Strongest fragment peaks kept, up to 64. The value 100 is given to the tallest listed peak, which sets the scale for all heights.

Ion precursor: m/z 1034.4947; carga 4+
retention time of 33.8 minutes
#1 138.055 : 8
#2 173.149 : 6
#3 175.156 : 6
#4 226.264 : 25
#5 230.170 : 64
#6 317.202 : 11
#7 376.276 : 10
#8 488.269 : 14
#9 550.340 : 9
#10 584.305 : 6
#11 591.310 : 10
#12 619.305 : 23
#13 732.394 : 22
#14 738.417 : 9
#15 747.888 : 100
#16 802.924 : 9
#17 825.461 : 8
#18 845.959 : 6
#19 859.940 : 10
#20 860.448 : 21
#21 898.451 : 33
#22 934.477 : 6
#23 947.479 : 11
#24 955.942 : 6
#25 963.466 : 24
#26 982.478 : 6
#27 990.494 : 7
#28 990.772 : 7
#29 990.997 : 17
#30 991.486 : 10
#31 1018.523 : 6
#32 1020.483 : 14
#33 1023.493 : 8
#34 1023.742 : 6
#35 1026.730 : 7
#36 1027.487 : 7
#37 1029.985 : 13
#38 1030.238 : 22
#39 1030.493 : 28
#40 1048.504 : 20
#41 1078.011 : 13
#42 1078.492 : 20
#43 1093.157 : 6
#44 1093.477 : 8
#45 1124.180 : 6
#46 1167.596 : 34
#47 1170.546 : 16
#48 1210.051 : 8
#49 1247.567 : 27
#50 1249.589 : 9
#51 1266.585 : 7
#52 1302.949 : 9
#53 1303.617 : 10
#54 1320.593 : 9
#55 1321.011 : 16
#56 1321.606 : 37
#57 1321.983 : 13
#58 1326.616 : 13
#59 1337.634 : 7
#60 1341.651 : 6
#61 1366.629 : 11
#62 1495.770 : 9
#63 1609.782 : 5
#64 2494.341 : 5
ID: (+229.16)-SGNMIQSANDK(+229.16)NFDDEDSVDGNRPSSASSTSSK(+229.16)
Chance of being right: 99%
Lower-ranked matches: none found
PTMs: a TMT 6/10/11-plex tag on the N-terminus, a TMT 6/10/11-plex tag on K11 and a TMT 6/10/11-plex tag on K33
Theoretical neutral mass: 4133.9652 Da
Precursor error: -3.8 ppm
Matched intensity: 66%
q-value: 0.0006
Observed mass: 4133.950 Da
Ions assigned: 230.170 [intact tag] | 317.202 [b1] | 376.276 [y1] | 488.269 [b3] | 550.340 [y3] | 584.305 [y10++] | 591.310 [a4] | 619.305 [b4] | 732.394 [b5] | 738.417 [y5] | 747.888 [y13++] | 802.924 [b11++] | 825.461 [y6] | 859.940 [b12++] | 860.448 [b6] | 898.451 [y16++] | 947.479 [b7] | 963.466 [y23+++] | 982.478 [b14-NH3++] | 990.997 [b14++] | 1018.523 [b8] | 1020.483 [y18++] | 1029.985 [prec-H2O++++] | 1030.238 [prec-NH3++++] | 1030.493 [prec-NH3++++ M+1] | 1048.504 [b15++] | 1078.011 [y19++] | 1167.596 [y10] | 1170.546 [b17++] | 1247.567 [b10] | 1609.782 [y14]

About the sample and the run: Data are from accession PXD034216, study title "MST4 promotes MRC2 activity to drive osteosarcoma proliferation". organism=Homo sapiens. Conditions of this sample: strain: SaOS-2; material: osteosarcoma cells; tmt mix: MST4 overexpression and empty vector control, three replicates each. Protein cleavage by trypsin. The mass spectrometer used was Orbitrap Fusion, with HCD as the fragmentation method.